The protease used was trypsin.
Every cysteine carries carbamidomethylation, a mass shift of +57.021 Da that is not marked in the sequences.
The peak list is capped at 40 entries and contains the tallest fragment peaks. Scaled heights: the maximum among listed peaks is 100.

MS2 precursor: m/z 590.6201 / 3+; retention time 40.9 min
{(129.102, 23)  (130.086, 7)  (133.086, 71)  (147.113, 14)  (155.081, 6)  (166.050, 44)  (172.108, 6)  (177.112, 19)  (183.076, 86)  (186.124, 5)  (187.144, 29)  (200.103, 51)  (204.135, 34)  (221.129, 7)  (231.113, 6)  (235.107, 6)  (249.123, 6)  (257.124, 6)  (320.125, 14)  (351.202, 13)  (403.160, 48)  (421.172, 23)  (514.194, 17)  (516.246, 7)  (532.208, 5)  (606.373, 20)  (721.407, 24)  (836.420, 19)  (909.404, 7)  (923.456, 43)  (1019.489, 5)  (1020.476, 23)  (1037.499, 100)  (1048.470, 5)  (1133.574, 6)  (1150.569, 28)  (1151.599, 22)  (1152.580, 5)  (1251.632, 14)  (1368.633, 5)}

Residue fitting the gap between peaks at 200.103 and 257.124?
The gap amounts to 57.021; the matching residue is glycine (G) at residue mass 57.021.

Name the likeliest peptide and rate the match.
1. AQGDFTINSDDRVFGK (99%)

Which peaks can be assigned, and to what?
y_1 = 147.113, y_2 = 204.135, y_3 = 351.202, y_5 = 606.373, y_6 = 721.407, y_7 = 836.420, y_8 = 923.456, y_9 = 1037.499, y_11 = 1251.632, b_2 = 200.103, b_3 = 257.124, y_1-H2O = 129.102, y_1-NH3 = 130.086, y_2-H2O = 186.124, y_9-H2O = 1019.489, y_9-NH3 = 1020.476, b_2-NH3 = 183.076, a_2 = 172.108, int. FT-CO = 221.129, int. FT-H2O = 231.113, int. FT = 249.123, int. GDF = 320.125, int. GDFT = 421.172

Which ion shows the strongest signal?
m/z 1037.499 is assigned as y_9, that is, the last 9 residues (NSDDRVFGK), charge 1+.